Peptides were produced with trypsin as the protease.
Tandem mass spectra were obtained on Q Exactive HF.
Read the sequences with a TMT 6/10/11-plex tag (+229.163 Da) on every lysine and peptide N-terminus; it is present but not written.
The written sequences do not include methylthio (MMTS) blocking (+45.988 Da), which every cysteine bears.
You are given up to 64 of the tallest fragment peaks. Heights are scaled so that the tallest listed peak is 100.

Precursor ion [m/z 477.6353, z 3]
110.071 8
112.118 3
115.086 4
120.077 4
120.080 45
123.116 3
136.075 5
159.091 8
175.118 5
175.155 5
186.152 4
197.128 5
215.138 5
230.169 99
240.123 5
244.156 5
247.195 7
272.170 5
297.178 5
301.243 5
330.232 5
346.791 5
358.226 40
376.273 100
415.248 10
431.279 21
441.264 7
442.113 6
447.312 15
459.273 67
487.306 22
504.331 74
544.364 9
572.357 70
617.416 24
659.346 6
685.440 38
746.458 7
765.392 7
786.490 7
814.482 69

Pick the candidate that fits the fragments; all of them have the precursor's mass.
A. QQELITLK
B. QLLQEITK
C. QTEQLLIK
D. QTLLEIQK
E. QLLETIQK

The answer is D, QTLLEIQK. Tally of matched b and y ions: 2 for A, 2 for B, 3 for C, 9 for D and 5 for E.

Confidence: 0.99
Peaks accounted for: [(197.128, "int TL-H2O"), (215.138, "int TL"), (230.169, "tag ion"), (244.156, "y2-NH3 2+"), (330.232, "a1"), (358.226, "b1"), (376.273, "y1"), (431.279, "a2"), (441.264, "b2-H2O"), (459.273, "b2"), (487.306, "y2-NH3"), (504.331, "y2"), (544.364, "a3"), (572.357, "b3"), (617.416, "y3"), (685.440, "b4"), (746.458, "y4"), (786.490, "a5"), (814.482, "b5")]